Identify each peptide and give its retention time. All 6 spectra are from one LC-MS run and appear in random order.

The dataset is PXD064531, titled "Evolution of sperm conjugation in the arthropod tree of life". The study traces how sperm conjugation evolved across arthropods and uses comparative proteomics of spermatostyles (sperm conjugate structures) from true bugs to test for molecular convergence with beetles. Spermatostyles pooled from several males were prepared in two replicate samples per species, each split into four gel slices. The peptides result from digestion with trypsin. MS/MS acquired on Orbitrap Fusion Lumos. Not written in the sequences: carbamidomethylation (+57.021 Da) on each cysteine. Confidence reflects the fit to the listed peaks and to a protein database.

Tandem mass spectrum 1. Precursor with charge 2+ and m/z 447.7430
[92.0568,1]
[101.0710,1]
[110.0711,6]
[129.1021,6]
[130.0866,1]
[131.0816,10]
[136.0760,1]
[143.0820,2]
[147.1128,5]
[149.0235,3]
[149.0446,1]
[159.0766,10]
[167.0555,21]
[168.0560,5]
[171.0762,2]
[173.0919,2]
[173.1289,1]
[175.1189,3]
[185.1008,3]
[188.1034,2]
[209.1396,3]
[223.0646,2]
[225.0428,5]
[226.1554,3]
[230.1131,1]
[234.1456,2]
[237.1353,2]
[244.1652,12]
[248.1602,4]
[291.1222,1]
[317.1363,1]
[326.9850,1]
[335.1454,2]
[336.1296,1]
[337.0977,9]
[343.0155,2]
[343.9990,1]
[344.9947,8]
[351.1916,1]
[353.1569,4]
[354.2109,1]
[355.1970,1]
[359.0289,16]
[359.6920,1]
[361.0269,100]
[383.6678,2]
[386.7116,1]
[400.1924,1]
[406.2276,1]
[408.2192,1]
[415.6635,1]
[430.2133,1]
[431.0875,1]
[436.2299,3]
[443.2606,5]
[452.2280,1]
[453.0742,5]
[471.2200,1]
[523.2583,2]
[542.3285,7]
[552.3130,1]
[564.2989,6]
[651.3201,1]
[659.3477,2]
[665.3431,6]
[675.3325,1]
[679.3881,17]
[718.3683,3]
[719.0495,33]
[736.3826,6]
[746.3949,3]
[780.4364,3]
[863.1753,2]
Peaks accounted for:
147.1128,y1 +K
244.1652,y2 +P
443.2606,y4 +AQ
542.3285,y5 +V
679.3881,y6 +H
780.4364,y7 +T
353.1569,b3 +NTH
452.2280,b4 +V
523.2583,b5 +A
651.3201,b6 +Q
129.1021,y1-H2O
130.0866,y1-NH3
226.1554,y2-H2O
354.2109,y3-H2O
355.1970,y3-NH3
335.1454,b3-H2O
336.1296,b3-NH3
188.1034,a2
101.0710,Imm-Q
110.0711,Imm-H
Candidates:
1) NTHVAQPK, 99%
Probable second peptide in the scan: SAATGTSATK, 2+, precursor 447.73. Ions: b2 159.0766, b3 230.1131, y2 248.1602, y4 406.2276, y6 564.2989, y7 665.3431, y8 736.3826
tR = 20.9 min

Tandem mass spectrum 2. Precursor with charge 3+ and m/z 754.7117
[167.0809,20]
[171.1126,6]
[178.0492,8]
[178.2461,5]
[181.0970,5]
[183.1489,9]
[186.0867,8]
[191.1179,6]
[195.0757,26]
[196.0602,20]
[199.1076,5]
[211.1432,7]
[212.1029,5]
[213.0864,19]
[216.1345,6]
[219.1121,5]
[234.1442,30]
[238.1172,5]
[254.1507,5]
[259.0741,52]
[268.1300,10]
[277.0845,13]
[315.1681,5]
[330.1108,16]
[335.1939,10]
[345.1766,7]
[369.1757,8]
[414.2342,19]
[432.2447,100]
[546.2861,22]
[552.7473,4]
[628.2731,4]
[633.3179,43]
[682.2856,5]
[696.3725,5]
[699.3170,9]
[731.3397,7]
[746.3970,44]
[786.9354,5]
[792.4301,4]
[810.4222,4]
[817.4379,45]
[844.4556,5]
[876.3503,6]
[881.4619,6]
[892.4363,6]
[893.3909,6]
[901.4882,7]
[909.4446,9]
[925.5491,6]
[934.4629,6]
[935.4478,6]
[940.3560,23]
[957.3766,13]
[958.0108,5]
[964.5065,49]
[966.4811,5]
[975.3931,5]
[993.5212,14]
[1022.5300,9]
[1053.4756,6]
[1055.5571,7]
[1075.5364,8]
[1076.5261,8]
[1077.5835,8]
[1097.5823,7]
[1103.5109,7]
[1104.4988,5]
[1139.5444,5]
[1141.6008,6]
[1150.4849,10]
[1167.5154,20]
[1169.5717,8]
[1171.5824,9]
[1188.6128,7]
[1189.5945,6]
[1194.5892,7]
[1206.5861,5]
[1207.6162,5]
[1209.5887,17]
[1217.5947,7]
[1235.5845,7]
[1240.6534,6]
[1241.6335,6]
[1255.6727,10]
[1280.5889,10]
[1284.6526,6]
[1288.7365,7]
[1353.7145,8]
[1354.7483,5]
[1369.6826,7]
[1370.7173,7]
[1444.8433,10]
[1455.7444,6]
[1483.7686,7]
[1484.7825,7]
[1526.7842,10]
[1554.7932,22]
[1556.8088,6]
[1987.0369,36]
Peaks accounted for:
234.1442,y2 +SK
335.1939,y3 +T
432.2447,y4 +P
546.2861,y5 +N
633.3179,y6 +S
746.3970,y7 +L
817.4379,y8 +A
964.5065,y9 +F
1077.5835,y10 +I
786.9354,y14^2+
958.0108,y17^2+ +NNN
993.5212,y18^2+ +A
277.0845,b2 +EM[Oxidation]
975.3931,b8
216.1345,y2-H2O
414.2342,y4-H2O
213.0864,b2-CH4SO
259.0741,b2-H2O
330.1108,b3-H2O
957.3766,b8-H2O
1167.5154,b10-H2O
171.1126,internal PT-CO
181.0970,internal PT-H2O
183.1489,internal PI-CO
186.0867,internal AN
191.1179,internal FA-CO
199.1076,internal PT
211.1432,internal PI
212.1029,internal NP
219.1121,internal FA
315.1681,internal LSN
Candidates:
1) EM[Oxidation]ANNNERPIIFALSNPTSK, 99%
tR = 77.1 min

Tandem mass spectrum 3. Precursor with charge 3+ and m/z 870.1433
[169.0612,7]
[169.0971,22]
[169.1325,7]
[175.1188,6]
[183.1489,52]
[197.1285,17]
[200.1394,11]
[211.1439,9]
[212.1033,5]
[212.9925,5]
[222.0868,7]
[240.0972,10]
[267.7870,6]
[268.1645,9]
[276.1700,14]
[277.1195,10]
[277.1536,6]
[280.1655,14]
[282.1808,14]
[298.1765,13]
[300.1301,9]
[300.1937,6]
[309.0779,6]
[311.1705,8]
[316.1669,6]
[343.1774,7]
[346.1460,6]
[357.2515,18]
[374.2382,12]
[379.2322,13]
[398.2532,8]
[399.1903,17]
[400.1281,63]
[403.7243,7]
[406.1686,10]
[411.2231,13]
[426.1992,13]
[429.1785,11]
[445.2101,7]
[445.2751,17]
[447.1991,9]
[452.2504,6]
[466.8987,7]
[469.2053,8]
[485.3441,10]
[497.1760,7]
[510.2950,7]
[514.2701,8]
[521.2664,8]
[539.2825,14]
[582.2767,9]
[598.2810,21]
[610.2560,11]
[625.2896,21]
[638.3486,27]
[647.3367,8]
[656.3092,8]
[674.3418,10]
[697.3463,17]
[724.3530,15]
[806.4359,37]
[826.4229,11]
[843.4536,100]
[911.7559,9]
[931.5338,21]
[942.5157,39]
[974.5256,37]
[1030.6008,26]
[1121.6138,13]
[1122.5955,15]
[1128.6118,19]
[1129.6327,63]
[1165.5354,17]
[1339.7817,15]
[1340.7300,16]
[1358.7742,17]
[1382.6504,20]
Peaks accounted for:
357.2515,y3 +PIK
485.3441,y4 +K
931.5338,y8
1030.6008,y9 +V
1358.7742,y13
197.1285,b2 +VP
268.1645,b3 +A
510.2950,b5 +LE
638.3486,b6 +Q
806.4359,b8 +PA
974.5256,b10 +PA
169.1325,a2
282.1808,internal PAL
300.1301,internal NGQ
316.1669,internal PAF
411.2231,internal PALE
426.1992,internal EQPA
445.2101,internal PAFE
447.1991,internal NGQF
539.2825,internal PALEQ
Candidates:
1) VPALEQPAPAFEGTAVVNGQFKPIK, 98%
tR = 85.6 min

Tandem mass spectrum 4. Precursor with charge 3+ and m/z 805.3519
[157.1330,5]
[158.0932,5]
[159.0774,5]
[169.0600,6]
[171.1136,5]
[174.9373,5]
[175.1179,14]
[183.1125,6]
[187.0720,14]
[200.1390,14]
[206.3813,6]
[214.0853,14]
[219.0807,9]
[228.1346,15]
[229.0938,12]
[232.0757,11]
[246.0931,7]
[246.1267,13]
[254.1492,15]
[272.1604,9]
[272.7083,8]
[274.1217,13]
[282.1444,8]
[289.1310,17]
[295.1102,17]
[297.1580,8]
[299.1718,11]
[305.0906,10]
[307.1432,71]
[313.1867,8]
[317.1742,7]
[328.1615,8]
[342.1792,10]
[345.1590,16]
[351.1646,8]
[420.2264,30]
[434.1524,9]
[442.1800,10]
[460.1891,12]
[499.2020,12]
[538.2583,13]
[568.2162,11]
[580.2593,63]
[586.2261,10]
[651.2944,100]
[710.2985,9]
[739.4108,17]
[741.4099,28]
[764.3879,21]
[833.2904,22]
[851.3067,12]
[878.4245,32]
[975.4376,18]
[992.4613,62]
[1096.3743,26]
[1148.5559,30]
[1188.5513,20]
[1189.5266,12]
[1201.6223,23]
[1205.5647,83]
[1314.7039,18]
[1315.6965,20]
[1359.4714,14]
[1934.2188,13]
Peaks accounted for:
307.1432,y2 +CK
420.2264,y3 +I
580.2593,y4 +C
651.2944,y5 +A
764.3879,y6 +L
878.4245,y7 +N
992.4613,y8 +N
1148.5559,y10 +GV
1205.5647,y11 +G
187.0720,b2 +EG
460.1891,b4 +IC
851.3067,b8
1096.3743,b10 +MN
289.1310,y2-H2O
975.4376,y8-NH3
1188.5513,y11-NH3
169.0600,b2-H2O
282.1444,b3-H2O
442.1800,b4-H2O
499.2020,b5-H2O
586.2261,b6-H2O
833.2904,b8-H2O
159.0774,a2
272.1604,a3
171.1136,internal GI
200.1390,internal NI-CO
219.0807,internal SM
228.1346,internal NI
229.0938,internal NN
232.0757,internal AC
246.0931,internal MN
246.1267,internal IC-CO
274.1217,internal IC
299.1718,internal NLA
305.0906,internal CGS
328.1615,internal VNN
342.1792,internal NNL
345.1590,internal LAC
434.1524,internal CIC
Candidates:
1) EGICGSCSMNIGGVNNLACICK, 99%
tR = 84.0 min

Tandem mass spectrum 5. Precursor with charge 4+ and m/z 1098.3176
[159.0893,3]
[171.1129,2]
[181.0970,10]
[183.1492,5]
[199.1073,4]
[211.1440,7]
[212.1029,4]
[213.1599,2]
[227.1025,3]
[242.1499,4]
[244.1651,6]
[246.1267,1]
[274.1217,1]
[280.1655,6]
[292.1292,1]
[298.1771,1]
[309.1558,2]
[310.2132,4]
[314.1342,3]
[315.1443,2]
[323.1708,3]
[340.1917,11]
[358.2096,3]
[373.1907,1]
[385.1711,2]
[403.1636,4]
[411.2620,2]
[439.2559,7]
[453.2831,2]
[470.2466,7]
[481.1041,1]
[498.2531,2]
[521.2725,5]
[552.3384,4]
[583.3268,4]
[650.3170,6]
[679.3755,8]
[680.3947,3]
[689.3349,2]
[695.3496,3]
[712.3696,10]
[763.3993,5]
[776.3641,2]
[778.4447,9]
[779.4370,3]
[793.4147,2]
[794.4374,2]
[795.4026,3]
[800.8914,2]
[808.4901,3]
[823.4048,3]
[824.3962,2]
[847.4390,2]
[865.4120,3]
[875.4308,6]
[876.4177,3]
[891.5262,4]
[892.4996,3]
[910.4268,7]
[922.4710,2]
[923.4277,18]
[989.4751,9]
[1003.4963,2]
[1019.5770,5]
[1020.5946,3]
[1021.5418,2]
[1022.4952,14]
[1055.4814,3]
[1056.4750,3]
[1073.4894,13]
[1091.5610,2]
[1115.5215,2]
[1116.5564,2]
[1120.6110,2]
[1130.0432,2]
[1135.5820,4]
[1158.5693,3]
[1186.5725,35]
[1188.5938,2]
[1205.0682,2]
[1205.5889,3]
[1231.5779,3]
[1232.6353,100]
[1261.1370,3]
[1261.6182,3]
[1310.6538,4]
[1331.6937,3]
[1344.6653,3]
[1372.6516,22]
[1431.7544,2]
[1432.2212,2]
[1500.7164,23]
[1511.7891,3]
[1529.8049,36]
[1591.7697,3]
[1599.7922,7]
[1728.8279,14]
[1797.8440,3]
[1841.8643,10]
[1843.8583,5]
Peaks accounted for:
244.1651,y2 +PK
358.2096,y3 +N
521.2725,y4 +Y
650.3170,y5 +E
763.3993,y6 +L
923.4277,y7 +C
1022.4952,y8 +V
1135.5820,y9 +L
1232.6353,y10 +P
1331.6937,y11 +V
1529.8049,y13 +PT
385.1711,b4
498.2531,b5 +L
823.4048,b8 +STH
910.4268,b9 +S
1073.4894,b10 +Y
1186.5725,b11 +I
1372.6516,b12 +W
1500.7164,b13 +Q
1599.7922,b14 +V
1728.8279,b15 +E
1261.1370,b22^2+
1310.6538,b23^2+ +V
1511.7891,y13-H2O
1055.4814,b10-H2O
242.1499,a3
795.4026,a8
1344.6653,a12
171.1129,internal PT-CO
181.0970,internal PT-H2O
183.1492,internal PL-CO
199.1073,internal PT
211.1440,internal PL
212.1029,internal NP
213.1599,internal LV
227.1025,internal PE
246.1267,internal CL-CO
274.1217,internal CL
280.1655,internal PTV-H2O
298.1771,internal PTV
310.2132,internal VPL
314.1342,internal PTD
315.1443,internal WQ
373.1907,internal LVC
403.1636,internal CLE
411.2620,internal TVPL
439.2559,internal PELV
470.2466,internal PLVC
552.3384,internal PELVL
583.3268,internal PLVCL
679.3755,internal PNKPEL
680.3947,internal PELVLQ
712.3696,internal PLVCLE
159.0893,Imm-W
Candidates:
1) APTDLSTHSYIWQVENPNKPELVLQPTVPLVCLEYNPK, 99%
tR = 107.3 min

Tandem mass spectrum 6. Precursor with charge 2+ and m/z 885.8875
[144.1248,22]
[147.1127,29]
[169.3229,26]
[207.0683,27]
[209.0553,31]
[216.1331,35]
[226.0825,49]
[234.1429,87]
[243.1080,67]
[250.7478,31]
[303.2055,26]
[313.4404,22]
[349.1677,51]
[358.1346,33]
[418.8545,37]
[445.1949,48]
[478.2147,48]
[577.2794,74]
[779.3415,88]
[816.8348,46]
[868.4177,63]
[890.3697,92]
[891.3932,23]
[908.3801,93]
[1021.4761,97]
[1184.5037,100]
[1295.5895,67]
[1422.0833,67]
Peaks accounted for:
147.1127,y1 +K
234.1429,y2 +S
349.1677,y3 +D
478.2147,y4 +E
577.2794,y5 +V
779.3415,y7 +SD
908.3801,y8 +E
1021.4761,y9 +L
243.1080,b2 +NQ
358.1346,b3 +D
216.1331,y2-H2O
890.3697,y8-H2O
226.0825,b2-NH3
445.1949,internal LESD
Candidates:
1) NQDTQYLESDVEDSK, 99%
tR = 60.7 min